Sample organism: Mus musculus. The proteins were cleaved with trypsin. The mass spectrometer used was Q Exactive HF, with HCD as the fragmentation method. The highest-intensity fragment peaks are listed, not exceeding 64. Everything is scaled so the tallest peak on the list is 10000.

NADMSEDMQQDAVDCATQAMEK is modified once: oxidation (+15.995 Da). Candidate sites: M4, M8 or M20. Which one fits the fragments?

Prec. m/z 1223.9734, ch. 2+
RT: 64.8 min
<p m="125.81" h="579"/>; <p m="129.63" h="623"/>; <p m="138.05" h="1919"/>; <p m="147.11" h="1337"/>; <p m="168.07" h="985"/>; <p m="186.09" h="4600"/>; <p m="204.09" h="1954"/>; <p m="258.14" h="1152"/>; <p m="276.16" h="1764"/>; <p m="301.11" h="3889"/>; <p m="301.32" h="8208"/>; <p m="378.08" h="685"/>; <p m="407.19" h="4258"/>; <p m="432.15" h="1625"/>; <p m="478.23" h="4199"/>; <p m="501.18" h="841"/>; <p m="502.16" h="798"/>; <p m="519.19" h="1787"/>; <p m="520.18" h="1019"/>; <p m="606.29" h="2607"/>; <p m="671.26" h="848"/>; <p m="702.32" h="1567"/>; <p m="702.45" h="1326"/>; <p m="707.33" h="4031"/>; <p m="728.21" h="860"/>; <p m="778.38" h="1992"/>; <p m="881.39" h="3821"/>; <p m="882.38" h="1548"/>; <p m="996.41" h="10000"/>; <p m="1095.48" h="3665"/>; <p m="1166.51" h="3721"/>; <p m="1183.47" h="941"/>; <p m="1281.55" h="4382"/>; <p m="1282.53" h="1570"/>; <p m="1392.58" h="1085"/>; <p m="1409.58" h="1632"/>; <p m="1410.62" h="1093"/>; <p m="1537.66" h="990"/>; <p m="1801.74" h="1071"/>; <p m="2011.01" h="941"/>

The position is M8, as in NADMSEDM[Oxidation]QQDAVDCATQAMEK. For b4 at 432.15 and b5 at 519.19, M8 gives a match and placement on M4 gives none. Placement on M8 fits y3 at 407.19, y9 at 996.41 and y12 at 1281.55; placement on M20 does not.

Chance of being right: 99%
Peak annotations: 147.11 (y1), 186.09 (b2), 258.14 (y2-H2O), 276.16 (y2), 301.11 (b3), 407.19 (y3), 432.15 (b4), 478.23 (y4), 501.18 (b5-H2O), 502.16 (b5-NH3), 519.19 (b5), 606.29 (y5), 707.33 (y6), 778.38 (y7), 881.39 (y8), 996.41 (y9), 1095.48 (y10), 1166.51 (y11), 1281.55 (y12), 1392.58 (y13-NH3), 1409.58 (y13), 1537.66 (y14)